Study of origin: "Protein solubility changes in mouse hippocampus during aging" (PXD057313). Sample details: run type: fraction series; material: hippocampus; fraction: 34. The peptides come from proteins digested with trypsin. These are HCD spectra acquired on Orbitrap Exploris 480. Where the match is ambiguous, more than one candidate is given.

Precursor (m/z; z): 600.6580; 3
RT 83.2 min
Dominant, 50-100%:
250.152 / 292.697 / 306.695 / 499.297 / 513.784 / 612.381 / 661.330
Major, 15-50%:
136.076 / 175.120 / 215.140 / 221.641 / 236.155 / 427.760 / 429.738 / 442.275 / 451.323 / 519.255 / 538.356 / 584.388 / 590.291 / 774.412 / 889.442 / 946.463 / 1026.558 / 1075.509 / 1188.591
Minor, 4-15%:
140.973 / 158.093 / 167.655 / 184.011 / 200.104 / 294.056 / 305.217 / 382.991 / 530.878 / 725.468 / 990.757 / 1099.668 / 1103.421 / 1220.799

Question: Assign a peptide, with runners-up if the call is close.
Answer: [TMTpro]-HGLLEGDIAAQSER - secure

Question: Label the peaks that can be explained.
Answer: 175.120 [y1], 519.255 [y4], 590.291 [y5], 661.330 [y6], 774.412 [y7], 889.442 [y8], 946.463 [y9], 1075.509 [y10], 1188.591 [y11], 442.275 [b1], 221.641 [b1^2], 499.297 [b2], 250.152 [b2^2], 612.381 [b3], 306.695 [b3^2], 725.468 [b4], 427.760 [b5^2], 1026.558 [b7], 513.784 [b7^2], 158.093 [y1-NH3], 584.388 [a3], 200.104 [int. AQ], 305.217 [cleaved tag]